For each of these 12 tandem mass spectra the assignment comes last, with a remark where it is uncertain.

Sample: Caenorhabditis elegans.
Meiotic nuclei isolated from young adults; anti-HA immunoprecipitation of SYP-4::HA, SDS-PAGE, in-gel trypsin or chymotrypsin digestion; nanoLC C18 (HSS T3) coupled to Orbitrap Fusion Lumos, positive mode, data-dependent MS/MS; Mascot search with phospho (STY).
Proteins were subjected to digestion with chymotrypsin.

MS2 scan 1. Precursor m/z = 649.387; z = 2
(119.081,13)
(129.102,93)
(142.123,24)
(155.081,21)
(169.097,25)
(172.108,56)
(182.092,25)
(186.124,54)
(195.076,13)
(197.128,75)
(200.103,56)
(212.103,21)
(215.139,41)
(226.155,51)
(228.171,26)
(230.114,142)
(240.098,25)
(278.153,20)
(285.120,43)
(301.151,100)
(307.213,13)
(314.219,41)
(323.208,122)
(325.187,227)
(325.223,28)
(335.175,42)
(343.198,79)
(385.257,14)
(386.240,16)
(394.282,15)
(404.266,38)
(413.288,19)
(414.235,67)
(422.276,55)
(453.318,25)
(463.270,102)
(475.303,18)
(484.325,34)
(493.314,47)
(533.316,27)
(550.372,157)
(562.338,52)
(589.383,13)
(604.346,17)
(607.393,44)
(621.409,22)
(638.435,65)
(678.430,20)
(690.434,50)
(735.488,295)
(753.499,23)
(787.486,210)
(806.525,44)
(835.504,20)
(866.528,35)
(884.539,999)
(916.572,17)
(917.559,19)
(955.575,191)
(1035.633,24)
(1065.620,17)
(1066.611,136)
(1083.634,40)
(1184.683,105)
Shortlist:
* ITQAPPKVKGKM: almost certain
Assignments:
- 169.10: internal AP
- 172.11: internal QA-CO
- 186.12: internal KG
- 197.13: b2-H2O
- 200.10: internal QA
- 212.10: internal TQ-H2O
- 215.14: b2
- 226.16: internal PK
- 228.17: internal KV
- 230.11: internal TQ
- 278.15: y2
- 301.15: internal TQA
- 314.22: internal KGK
- 323.21: internal PPK
- 325.19: b3-H2O
- 325.22: internal PKV
- 335.18: y3
- 343.20: b3
- 386.24: a4
- 413.29: internal KVKG
- 414.24: b4
- 422.28: internal PPKV
- 453.32: internal PKVK
- 463.27: y4
- 550.37: internal PPKVK
- 562.34: y5
- 607.39: internal PPKVKG
- 638.44: internal PKVKGK
- 690.43: y6
- 787.49: y7
- 835.50: b8
- 884.54: y8
- 955.58: y9
- 1066.61: y10-NH3
- 1083.63: y10
- 1184.68: y11

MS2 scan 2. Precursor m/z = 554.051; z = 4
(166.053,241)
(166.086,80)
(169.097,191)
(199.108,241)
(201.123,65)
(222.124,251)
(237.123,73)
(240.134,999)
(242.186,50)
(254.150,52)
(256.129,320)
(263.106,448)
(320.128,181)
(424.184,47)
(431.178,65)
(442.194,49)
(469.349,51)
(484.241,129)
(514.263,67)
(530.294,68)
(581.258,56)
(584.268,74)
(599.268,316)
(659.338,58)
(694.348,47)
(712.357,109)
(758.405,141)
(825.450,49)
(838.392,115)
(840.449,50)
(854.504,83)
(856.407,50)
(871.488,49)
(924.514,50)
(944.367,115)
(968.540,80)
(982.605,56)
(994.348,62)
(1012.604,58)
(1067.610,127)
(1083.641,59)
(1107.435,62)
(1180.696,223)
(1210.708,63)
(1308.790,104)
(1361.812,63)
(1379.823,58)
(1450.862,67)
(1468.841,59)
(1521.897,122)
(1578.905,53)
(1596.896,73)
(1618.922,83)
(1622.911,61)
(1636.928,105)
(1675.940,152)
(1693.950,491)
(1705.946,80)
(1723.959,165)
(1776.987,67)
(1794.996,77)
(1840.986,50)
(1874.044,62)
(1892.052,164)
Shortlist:
* EKPASLDDIKKVIKAAADGPM(+15.99): highly likely
Assignments:
- 166.05: y1
- 169.10: b3-H2O²⁺
- 199.11: y2-CH4SO
- 240.13: b2-H2O
- 256.13: y3-CH4SO
- 263.11: y2
- 320.13: y3
- 431.18: internal SLDD
- 442.19: y5-CH4SO
- 469.35: internal IKKV
- 484.24: internal PASLD
- 584.27: y7-CH4SO
- 599.27: internal PASLDD
- 825.45: y9-CH4SO
- 838.39: b8-H2O
- 854.50: b16²⁺
- 856.41: b8
- 924.51: y10-CH4SO
- 1636.93: y16-CH4SO
- 1723.96: y17-CH4SO
- 1795.00: y18-CH4SO
- 1840.99: y18-H2O
- 1892.05: y19-CH4SO

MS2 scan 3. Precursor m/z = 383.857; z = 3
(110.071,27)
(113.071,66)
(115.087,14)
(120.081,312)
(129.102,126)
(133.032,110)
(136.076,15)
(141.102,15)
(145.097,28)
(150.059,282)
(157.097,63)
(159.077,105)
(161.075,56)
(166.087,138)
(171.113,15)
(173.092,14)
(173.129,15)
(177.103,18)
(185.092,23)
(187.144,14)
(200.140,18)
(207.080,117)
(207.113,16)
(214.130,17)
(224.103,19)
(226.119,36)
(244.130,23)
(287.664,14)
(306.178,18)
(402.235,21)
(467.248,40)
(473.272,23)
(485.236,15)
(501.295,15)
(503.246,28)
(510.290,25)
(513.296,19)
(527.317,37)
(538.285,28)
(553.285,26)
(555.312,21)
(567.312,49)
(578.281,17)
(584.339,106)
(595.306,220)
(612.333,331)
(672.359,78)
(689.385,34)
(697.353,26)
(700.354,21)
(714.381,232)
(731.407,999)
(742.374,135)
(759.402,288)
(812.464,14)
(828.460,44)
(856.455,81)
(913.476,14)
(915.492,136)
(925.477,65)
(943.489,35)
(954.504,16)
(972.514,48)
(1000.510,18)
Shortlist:
* RGRGGAGFPSGM: almost certain
Assignments:
- 120.08: imm F
- 150.06: y1
- 207.08: y2
- 214.13: b2
- 467.25: b5-NH3
- 527.32: a6
- 538.29: b6-NH3
- 555.31: b6
- 584.34: a7
- 595.31: b7-NH3
- 612.33: b7
- 731.41: a8
- 742.37: b8-NH3
- 759.40: b8
- 828.46: a9
- 856.46: b9
- 915.49: a10
- 925.48: b10-H2O
- 943.49: b10
- 972.51: a11
- 1000.51: b11

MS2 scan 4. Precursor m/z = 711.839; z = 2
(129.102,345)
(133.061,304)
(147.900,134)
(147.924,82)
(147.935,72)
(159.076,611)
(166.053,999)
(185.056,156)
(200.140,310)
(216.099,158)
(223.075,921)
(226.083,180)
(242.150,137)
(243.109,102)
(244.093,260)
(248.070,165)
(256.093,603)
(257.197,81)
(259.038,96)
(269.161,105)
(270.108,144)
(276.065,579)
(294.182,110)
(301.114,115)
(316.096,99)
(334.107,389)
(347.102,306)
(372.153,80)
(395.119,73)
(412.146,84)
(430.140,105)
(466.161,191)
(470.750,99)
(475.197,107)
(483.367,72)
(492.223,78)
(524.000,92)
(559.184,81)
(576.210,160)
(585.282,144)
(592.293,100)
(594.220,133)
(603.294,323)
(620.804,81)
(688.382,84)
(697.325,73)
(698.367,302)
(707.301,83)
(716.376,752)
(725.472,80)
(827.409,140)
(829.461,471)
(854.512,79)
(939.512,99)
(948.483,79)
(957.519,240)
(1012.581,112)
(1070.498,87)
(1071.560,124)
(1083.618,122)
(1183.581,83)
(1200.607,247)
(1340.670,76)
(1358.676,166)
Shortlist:
* DC(+57.02)AKKIIQNEGM(+15.99): almost certain
Assignments:
- 159.08: y2-CH4SO
- 166.05: y1
- 200.14: internal AK
- 216.10: internal NE-CO
- 223.08: y2
- 226.08: internal NE-H2O
- 242.15: internal IQ
- 243.11: internal QN
- 244.09: internal NE
- 248.07: a2
- 257.20: internal KK
- 276.07: b2
- 301.11: internal NEG
- 334.11: y3-H2O
- 347.10: b3
- 372.15: internal QNE
- 466.16: y4
- 470.75: b8-NH3²⁺
- 475.20: b4
- 483.37: internal KKII
- 576.21: y5-H2O
- 585.28: b5-H2O
- 592.29: b10-NH3²⁺
- 594.22: y5
- 603.29: b5
- 620.80: b11-NH3²⁺
- 688.38: a6
- 698.37: b6-H2O
- 707.30: y6
- 716.38: b6
- 829.46: b7
- 939.51: b8-H2O
- 948.48: y8
- 957.52: b8
- 1012.58: y9-CH4SO
- 1071.56: b9
- 1083.62: y10-CH4SO
- 1183.58: b10-NH3
- 1200.61: b10

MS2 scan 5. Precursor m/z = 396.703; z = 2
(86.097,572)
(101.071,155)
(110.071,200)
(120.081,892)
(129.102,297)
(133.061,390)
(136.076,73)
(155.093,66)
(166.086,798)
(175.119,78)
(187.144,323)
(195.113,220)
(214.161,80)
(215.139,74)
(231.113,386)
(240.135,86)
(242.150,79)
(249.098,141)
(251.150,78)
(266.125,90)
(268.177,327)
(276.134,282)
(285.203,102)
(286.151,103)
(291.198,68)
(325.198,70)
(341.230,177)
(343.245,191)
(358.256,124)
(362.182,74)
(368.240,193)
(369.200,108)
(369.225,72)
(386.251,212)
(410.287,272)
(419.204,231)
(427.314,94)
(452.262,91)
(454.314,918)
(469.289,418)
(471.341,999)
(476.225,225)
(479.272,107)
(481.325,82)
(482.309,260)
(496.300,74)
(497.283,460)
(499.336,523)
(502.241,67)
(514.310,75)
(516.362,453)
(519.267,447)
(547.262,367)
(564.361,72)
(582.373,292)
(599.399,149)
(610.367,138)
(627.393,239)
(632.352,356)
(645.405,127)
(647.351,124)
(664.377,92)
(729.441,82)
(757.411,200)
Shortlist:
* RFDGALN: about even
Assignments:
- 86.10: imm L/I
- 120.08: imm F
- 133.06: y1
- 419.20: b3
- 476.23: b4
- 519.27: a5
- 547.26: b5

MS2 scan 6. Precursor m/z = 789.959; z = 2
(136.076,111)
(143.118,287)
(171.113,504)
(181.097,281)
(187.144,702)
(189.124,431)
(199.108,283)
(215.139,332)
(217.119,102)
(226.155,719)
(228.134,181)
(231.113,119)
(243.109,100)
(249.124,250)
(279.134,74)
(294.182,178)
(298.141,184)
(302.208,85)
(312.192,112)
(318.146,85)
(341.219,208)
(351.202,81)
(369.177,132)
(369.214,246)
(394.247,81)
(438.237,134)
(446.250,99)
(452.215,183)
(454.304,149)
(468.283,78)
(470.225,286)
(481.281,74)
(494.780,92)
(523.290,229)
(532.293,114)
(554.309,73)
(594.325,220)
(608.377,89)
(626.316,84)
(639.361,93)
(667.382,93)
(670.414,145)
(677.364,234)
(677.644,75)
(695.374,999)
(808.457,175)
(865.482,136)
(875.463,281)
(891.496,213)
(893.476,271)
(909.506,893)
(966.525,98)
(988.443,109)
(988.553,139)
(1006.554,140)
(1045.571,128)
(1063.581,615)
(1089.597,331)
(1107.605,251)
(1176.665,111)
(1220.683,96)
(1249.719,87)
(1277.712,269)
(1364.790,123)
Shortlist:
* TLPKPAEATPTLGLGL: almost certain
Assignments:
- 171.11: y2-H2O
- 187.14: a2
- 189.12: y2
- 215.14: b2
- 228.13: internal GLG
- 294.18: b3-H2O
- 298.14: internal PAE
- 302.21: y3
- 312.19: b3
- 341.22: y4-H2O
- 369.18: internal PAEA
- 369.21: internal PTLG
- 394.25: internal PKPA
- 446.25: b9-H2O²⁺
- 470.23: internal PAEAT
- 494.78: b10-H2O²⁺
- 523.29: internal PKPAE
- 554.31: b11²⁺
- 594.33: internal PKPAEA
- 608.38: b6
- 639.36: b13²⁺
- 670.41: y7
- 808.46: b8
- 891.50: b9-H2O
- 909.51: b9
- 988.55: b10-H2O
- 1006.55: b10
- 1089.60: b11-H2O
- 1107.61: b11
- 1220.68: b12
- 1249.72: y13-H2O
- 1277.71: b13
- 1364.79: y14

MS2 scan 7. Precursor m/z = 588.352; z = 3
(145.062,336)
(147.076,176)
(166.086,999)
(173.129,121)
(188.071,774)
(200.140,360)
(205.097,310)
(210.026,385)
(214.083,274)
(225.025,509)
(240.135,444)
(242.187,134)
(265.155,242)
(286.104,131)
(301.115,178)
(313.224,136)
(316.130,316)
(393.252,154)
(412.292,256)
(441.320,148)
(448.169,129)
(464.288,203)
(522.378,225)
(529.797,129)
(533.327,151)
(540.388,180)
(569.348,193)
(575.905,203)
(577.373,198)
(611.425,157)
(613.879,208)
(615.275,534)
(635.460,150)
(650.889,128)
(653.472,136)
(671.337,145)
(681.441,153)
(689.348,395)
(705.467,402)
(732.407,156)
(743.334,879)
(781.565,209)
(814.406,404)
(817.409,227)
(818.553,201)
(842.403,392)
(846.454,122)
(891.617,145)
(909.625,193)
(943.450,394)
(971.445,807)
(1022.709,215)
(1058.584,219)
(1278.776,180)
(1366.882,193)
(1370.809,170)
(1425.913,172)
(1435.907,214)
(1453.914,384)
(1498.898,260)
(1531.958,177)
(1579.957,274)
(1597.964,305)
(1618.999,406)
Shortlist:
* GSSSEKIQKLKIAKVF: almost certain
Assignments:
- 145.06: b2
- 166.09: y1
- 214.08: b3-H2O
- 265.16: y2
- 301.12: b4-H2O
- 313.22: internal KIA
- 393.25: y3
- 412.29: internal IAKV
- 441.32: internal KIAK
- 448.17: b5
- 464.29: y4
- 529.80: b10²⁺
- 569.35: y15³⁺
- 577.37: y5
- 671.34: b7-H2O
- 689.35: b7
- 705.47: y6
- 817.41: b8
- 818.55: y7
- 1058.58: b10
- 1370.81: b13
- 1498.90: b14
- 1531.96: y13
- 1579.96: b15-H2O
- 1597.96: b15
- 1619.00: y14

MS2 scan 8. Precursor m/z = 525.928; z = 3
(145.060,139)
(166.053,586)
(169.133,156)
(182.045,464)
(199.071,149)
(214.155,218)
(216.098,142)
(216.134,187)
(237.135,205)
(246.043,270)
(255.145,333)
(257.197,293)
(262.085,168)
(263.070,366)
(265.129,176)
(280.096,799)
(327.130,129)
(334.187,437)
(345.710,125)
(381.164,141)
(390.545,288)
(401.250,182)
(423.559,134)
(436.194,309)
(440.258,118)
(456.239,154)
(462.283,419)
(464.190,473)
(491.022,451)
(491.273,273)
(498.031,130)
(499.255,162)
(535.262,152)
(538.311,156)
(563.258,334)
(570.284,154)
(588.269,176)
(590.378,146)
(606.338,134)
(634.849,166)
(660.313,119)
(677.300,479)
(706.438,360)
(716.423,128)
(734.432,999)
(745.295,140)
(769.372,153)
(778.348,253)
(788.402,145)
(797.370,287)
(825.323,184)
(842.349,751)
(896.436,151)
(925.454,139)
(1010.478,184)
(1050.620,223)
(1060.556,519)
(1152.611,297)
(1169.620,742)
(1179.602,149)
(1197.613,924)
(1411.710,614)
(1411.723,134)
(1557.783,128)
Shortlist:
* GSKKPVHPNDHVNM(+15.99): almost certain
Assignments:
- 145.06: b2
- 166.05: y1
- 216.10: y2-CH4SO
- 255.15: b3-H2O
- 262.09: y2-H2O
- 263.07: y2-NH3
- 280.10: y2
- 327.13: internal PND
- 334.19: internal PVH
- 401.25: b4
- 462.28: internal KPVH
- 464.19: internal HPND
- 563.26: internal PNDHV
- 588.27: y10²⁺
- 660.31: internal PVHPND
- 677.30: internal PNDHVN
- 706.44: a7
- 716.42: b7-H2O
- 734.43: b7
- 745.30: y6
- 778.35: y7-CH4SO
- 825.32: y7-NH3
- 842.35: y7
- 1060.56: b10
- 1169.62: a11
- 1179.60: b11-H2O
- 1197.61: b11

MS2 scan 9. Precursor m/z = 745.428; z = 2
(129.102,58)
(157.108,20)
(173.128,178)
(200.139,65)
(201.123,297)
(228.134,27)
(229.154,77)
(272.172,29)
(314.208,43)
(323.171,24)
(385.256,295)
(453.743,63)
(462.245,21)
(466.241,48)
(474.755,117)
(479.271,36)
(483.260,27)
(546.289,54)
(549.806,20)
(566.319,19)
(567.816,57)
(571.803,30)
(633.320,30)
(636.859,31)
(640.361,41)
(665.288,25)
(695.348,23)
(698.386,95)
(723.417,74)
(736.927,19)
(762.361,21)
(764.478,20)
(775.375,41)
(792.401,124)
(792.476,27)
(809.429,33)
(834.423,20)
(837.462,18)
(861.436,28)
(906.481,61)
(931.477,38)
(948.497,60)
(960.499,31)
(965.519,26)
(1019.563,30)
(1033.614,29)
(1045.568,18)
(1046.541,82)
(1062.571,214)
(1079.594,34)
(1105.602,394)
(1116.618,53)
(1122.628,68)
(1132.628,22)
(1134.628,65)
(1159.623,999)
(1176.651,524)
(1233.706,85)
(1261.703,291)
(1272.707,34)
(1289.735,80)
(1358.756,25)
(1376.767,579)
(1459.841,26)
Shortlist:
* SIIPPQRPTDRPL: almost certain
Assignments:
- 173.13: a2
- 201.12: b2
- 229.15: y2
- 314.21: b3
- 323.17: internal PPQ
- 385.26: y3
- 479.27: internal PPQR
- 483.26: y4-NH3
- 636.86: y11-NH3²⁺
- 695.35: internal PQRPTD
- 698.39: y6
- 764.48: a7
- 792.48: b7
- 837.46: y7-NH3
- 965.52: y8-NH3
- 1062.57: y9-NH3
- 1079.59: y9
- 1105.60: b10
- 1159.62: y10-NH3
- 1176.65: y10
- 1233.71: a11
- 1261.70: b11
- 1272.71: y11-NH3
- 1289.74: y11
- 1358.76: b12

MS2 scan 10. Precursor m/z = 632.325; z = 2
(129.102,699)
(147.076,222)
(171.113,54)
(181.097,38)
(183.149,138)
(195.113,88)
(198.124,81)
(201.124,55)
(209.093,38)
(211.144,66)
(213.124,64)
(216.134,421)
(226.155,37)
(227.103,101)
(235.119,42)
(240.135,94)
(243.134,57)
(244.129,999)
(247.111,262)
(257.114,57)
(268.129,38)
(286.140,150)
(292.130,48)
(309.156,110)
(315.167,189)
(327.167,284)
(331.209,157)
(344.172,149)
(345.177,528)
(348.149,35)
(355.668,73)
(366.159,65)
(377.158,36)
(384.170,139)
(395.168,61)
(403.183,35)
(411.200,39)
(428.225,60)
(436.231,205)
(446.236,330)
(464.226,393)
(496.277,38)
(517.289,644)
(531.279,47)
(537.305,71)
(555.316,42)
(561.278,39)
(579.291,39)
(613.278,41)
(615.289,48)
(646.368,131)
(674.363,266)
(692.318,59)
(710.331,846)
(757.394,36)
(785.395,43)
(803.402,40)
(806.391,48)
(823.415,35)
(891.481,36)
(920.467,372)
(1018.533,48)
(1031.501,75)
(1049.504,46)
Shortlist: unidentified

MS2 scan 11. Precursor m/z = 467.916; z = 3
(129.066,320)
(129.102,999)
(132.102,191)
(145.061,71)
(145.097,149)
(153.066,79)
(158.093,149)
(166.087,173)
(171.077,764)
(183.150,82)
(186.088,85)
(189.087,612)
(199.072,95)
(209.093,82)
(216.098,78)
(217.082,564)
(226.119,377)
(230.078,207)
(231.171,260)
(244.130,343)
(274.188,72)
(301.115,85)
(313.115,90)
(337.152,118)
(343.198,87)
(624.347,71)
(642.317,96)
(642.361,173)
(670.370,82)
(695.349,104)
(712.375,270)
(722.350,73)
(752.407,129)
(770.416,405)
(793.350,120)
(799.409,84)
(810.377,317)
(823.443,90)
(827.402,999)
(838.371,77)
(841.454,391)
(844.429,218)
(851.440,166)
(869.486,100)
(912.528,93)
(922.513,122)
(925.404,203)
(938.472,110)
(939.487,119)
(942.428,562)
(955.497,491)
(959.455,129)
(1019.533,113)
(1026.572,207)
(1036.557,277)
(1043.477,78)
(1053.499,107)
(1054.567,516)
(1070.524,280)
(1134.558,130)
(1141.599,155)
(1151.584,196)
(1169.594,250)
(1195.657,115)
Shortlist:
* TDNAQRLEDKVL: highly likely
Assignments:
- 132.10: y1
- 189.09: a2
- 199.07: b2-H2O
- 217.08: b2
- 231.17: y2
- 313.12: b3-H2O
- 799.41: b7
- 1043.48: b9

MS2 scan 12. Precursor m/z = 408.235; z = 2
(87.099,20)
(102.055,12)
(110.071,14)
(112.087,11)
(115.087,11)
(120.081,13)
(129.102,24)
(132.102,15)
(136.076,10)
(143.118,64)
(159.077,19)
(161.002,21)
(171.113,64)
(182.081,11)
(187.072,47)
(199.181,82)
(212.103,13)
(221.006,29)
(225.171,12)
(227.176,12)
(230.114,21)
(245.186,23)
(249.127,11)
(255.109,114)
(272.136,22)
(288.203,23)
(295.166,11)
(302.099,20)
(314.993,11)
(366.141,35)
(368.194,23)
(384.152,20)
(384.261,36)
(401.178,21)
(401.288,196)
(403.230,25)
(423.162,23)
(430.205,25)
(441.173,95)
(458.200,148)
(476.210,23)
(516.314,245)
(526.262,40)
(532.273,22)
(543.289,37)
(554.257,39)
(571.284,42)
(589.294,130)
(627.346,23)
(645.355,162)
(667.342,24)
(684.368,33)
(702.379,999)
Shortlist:
* IGEDRLL: almost certain
Assignments:
- 102.06: imm E
- 112.09: imm R-NH3
- 132.10: y1
- 143.12: a2
- 159.08: internal GE-CO
- 171.11: b2
- 187.07: internal GE
- 227.18: y2-H2O
- 245.19: y2
- 272.14: internal DR
- 302.10: internal GED
- 384.26: y3-NH3
- 401.18: internal EDR
- 401.29: y3
- 458.20: internal GEDR
- 516.31: y4
- 543.29: a5
- 554.26: b5-NH3
- 571.28: b5
- 627.35: y5-H2O
- 645.36: y5
- 667.34: b6-NH3
- 684.37: b6
- 702.38: y6